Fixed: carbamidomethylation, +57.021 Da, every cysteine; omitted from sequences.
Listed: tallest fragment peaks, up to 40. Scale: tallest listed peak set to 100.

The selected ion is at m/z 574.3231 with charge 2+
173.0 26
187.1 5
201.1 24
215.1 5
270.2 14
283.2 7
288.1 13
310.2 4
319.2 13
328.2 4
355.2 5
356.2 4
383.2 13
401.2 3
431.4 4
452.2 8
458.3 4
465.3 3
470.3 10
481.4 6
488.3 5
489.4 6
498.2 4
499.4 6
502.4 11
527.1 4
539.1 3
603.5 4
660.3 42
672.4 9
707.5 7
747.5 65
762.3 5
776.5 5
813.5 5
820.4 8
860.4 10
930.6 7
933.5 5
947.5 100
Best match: TVSISGNGITAK (99%)
Formula: C48H86N14O18; Monoisotopic mass: 1146.6245 Da; Explained intensity: 71%; Order not shown by the fragments: T1-V2, G8-I9, T10-K12
What each peak is: 319.2 is y3 +TAK, 489.4 is y5 +GI, 603.5 is y6 +N, 660.3 is y7 +G, 747.5 is y8 +S, 860.4 is y9 +I, 947.5 is y10 +S, 201.1 is b2 +TV, 288.1 is b3 +S, 401.2 is b4 +I, 488.3 is b5 +S, 270.2 is b3-H2O, 383.2 is b4-H2O, 470.3 is b5-H2O, 173.0 is a2

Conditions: Species: Leishmania donovani. Sample details: strain: HU3; material: promastigote cells; time: mid-logarithmic growth phase; medium: RPMI with 10% fetal bovine serum and hemin. The proteins underwent trypsin digestion. Measured on LTQ Orbitrap Velos. Expect fragment mass errors of up to 0.5 m/z.